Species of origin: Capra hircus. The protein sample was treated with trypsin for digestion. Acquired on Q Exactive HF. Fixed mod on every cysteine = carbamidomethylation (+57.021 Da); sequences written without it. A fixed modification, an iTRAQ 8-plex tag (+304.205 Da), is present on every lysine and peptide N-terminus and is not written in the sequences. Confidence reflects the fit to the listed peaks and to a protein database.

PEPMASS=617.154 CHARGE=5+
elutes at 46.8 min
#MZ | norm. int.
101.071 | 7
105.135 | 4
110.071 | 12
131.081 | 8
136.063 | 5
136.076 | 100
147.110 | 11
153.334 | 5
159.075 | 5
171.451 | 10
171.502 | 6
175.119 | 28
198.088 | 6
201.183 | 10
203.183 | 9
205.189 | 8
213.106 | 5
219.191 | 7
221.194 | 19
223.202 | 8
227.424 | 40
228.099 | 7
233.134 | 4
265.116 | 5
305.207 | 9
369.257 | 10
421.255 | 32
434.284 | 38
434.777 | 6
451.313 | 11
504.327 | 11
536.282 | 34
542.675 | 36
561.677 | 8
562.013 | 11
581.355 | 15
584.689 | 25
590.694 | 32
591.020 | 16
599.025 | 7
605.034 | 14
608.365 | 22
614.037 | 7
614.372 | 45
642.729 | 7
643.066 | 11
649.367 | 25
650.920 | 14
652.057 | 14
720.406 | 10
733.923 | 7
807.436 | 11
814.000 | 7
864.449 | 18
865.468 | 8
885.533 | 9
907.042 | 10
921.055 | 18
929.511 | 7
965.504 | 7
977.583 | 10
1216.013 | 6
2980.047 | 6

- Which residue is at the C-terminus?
  Arginine, written R.

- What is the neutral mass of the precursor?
  3080.734 Da. Working: subtract the proton mass 1.00728 from the m/z, then multiply by 5.

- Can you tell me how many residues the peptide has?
  Its length is 20 residues.

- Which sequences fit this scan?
  KMKPLDGSALYTGSALDFVR, 99%

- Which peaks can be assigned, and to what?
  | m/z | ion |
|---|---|
| 131.08 | int. SA-CO |
| 136.08 | Y immonium |
| 159.08 | int. SA |
| 175.12 | y1 |
| 265.12 | int. YT |
| 369.26 | b1 2+ |
| 421.26 | y3 |
| 434.28 | b3 3+ |
| 434.78 | b2 2+ |
| 504.33 | b5 3+ |
| 536.28 | y4 |
| 542.68 | b6 3+ |
| 561.68 | b7 3+ |
| 562.01 | b7 3+ M+1 |
| 590.69 | b8 3+ |
| 614.37 | b9 3+ |
| 649.37 | y5 |
| 650.92 | b3 2+ |
| 652.06 | b10 3+ |
| 720.41 | y6 |
| 807.44 | y7 |
| 864.45 | y8 |
| 885.53 | b8 2+ |
| 921.06 | b9 2+ |
| 965.50 | y9 |
| 977.58 | b10 2+ |

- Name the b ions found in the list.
  b1, b2, b3, b5, b6, b7, b8, b9 and b10.

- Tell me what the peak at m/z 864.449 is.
  The annotation at m/z 864.449 is y8, which stands for the last 8 residues (GSALDFVR), charge 1+.

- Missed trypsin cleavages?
  Missed after K1; count 1.

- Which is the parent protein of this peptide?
  Collagen alpha-3(VI) chain (A0A8C2RV80), residues 513 to 532 (not unique: other genes encoding it, 8).